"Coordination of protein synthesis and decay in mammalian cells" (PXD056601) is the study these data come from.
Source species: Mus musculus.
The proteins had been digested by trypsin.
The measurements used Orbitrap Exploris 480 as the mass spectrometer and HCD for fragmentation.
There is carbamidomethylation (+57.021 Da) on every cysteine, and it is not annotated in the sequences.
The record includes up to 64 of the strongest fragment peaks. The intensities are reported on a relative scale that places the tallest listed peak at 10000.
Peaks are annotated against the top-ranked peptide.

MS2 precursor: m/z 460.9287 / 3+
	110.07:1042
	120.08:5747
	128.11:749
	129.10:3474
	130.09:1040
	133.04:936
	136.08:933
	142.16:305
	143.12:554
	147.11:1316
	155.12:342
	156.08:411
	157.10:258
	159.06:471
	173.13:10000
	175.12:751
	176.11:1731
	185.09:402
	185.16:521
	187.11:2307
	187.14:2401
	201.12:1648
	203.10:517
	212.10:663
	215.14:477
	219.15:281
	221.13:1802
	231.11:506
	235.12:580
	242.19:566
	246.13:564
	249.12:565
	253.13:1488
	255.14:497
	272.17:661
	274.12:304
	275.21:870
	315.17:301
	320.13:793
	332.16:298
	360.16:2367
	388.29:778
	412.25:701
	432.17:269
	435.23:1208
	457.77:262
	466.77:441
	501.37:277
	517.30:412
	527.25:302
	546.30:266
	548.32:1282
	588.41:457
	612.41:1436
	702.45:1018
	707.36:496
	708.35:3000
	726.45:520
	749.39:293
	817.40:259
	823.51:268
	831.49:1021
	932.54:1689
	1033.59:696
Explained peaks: 147.11 [y1 +K] | 275.21 [y2 +K] | 388.29 [y3 +L] | 501.37 [y4 +I] | 588.41 [y5 +S] | 702.45 [y6 +N] | 831.49 [y7 +E] | 932.54 [y8 +T] | 466.77 [y8++] | 1033.59 [y9 +T] | 517.30 [y9++] | 201.12 [b2 +TV] | 129.10 [y1-H2O] | 130.09 [y1-NH3] | 457.77 [y8-H2O++] | 173.13 [a2] | 185.09 [int TT-H2O] | 203.10 [int TT] | 221.13 [int FT-CO] | 231.11 [int FT-H2O] | 242.19 [int LK] | 249.12 [int FT] | 315.17 [int NSI] | 432.17 [int TENS] | 120.08 [immonium F]
Ranked matches:
  TVFTTENSILKK (confident)
Modifications: none
Intensity explained: 52%
Taxon: Mus musculus
Stretches of unproven order: T1-V2